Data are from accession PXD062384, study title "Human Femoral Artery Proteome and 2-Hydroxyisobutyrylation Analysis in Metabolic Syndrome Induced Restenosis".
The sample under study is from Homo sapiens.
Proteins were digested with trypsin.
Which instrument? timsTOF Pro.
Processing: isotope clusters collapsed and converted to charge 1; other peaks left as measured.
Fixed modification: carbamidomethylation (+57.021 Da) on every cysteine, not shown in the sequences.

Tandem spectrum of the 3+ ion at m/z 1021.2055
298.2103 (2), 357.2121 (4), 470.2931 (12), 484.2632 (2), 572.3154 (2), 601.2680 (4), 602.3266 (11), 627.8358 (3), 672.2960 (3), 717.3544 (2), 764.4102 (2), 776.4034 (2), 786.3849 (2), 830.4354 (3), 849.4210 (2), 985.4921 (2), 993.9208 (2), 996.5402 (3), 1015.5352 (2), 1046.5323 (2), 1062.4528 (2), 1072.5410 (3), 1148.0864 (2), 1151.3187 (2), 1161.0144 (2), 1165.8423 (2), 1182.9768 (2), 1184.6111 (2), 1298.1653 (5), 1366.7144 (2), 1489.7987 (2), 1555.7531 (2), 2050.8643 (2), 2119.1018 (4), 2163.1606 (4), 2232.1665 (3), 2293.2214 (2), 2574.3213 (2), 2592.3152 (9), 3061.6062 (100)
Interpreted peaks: y6 (602.3266) | y7 (717.3544) | y8 (830.4354) | y14 (1366.7144) | y20^2+ (996.5402) | y23 (2293.2214) | y26 (2592.3152) | b3 (357.2121) | b4 (470.2931) | b12^2+ (627.8358) | b21 (2119.1018) | b22 (2232.1665) | y26-H2O (2574.3213) | p-NH3^3+ (1015.5352) | p (3061.6062) | internal-PSDMAV (601.2680)
Sequence: KDLLPSDMAVALLEAQAGTGHIIDPATSAR
Chance of being right: 90%
PTMs: none
Chemical formula: C132H221N37O44S
Theoretical neutral mass: 3060.5914 Da
Error: +1.1 ppm
Bond coverage: 10 of 29
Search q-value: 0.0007
Source protein: Plectin (PLEC, Q15149)
Organism: Homo sapiens
Precursor neutral mass: 3060.595 Da
Stretches of unproven order: K1-L3, P5-D7, M8-V10, A11-L12, L13-Q16, A17-H21, P25-R30